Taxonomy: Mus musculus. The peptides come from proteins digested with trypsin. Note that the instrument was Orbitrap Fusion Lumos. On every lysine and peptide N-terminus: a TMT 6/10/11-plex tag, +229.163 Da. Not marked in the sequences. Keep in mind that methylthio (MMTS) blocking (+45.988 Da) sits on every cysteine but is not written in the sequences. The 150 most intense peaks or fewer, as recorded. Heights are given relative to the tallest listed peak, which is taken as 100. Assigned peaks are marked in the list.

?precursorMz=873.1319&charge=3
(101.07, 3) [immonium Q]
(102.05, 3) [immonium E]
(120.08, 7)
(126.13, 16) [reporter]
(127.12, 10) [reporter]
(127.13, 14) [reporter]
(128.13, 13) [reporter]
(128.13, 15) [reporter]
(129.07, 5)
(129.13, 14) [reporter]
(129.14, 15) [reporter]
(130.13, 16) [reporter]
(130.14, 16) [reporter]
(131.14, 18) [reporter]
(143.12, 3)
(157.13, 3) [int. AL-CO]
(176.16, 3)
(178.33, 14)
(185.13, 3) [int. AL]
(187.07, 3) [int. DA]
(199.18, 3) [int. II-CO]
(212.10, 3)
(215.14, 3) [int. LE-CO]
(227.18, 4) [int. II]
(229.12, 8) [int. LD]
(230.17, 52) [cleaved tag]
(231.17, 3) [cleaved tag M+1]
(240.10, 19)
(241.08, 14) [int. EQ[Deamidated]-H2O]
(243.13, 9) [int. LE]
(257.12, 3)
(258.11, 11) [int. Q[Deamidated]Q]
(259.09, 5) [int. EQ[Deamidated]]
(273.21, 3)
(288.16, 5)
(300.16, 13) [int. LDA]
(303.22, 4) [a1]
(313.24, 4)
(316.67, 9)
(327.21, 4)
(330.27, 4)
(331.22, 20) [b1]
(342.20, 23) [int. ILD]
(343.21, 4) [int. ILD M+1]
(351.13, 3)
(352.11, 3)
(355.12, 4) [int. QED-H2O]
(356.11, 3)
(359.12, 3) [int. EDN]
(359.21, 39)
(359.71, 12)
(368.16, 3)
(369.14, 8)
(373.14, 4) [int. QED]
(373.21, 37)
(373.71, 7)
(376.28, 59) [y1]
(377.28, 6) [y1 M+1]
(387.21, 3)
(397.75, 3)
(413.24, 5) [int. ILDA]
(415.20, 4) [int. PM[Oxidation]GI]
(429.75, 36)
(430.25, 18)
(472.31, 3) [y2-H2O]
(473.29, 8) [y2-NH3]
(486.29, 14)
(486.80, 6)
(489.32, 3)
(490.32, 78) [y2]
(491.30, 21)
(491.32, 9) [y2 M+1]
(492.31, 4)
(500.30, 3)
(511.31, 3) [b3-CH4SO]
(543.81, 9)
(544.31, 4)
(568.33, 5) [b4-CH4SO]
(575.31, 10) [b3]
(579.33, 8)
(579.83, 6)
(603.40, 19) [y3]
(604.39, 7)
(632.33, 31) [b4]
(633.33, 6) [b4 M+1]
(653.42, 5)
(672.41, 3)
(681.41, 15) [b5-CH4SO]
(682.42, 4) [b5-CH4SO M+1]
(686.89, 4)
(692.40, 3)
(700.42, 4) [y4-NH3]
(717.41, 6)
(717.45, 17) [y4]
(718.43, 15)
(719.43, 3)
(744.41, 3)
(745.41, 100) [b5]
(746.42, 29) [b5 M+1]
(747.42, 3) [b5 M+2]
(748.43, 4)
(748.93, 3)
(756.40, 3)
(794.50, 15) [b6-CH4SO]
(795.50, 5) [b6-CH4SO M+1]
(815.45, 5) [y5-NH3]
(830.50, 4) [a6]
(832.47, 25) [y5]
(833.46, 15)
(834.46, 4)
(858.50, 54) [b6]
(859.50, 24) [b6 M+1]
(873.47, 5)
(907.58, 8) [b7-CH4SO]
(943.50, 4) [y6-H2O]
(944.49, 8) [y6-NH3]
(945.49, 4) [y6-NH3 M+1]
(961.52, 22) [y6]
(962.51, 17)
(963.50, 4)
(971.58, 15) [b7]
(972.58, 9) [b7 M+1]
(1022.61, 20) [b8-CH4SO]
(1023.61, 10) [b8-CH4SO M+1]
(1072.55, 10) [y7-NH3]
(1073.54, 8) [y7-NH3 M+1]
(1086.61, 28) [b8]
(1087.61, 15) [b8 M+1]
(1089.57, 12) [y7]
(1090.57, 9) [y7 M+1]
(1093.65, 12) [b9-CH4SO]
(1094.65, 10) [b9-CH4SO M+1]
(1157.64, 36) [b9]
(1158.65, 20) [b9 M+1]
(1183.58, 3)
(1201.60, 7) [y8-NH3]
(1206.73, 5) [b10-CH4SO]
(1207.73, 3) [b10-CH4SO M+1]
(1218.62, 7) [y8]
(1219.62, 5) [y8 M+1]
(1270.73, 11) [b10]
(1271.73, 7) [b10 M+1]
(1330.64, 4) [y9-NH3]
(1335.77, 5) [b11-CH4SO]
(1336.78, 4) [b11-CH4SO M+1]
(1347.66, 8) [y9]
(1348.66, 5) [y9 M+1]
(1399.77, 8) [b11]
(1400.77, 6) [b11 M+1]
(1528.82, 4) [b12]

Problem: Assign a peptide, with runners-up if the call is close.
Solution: TPM[Oxidation]GIILDALEQ[Deamidated]QEDNINK [fairly high, 95%]

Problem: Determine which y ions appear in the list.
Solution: y1, y2, y3, y4, y5, y6, y7, y8 and y9.

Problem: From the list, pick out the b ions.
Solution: b1, b3, b4, b5, b6, b7, b8, b9, b10, b11 and b12.

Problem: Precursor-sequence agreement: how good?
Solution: Theoretical m/z = 873.1314, thus error = +0.6 ppm.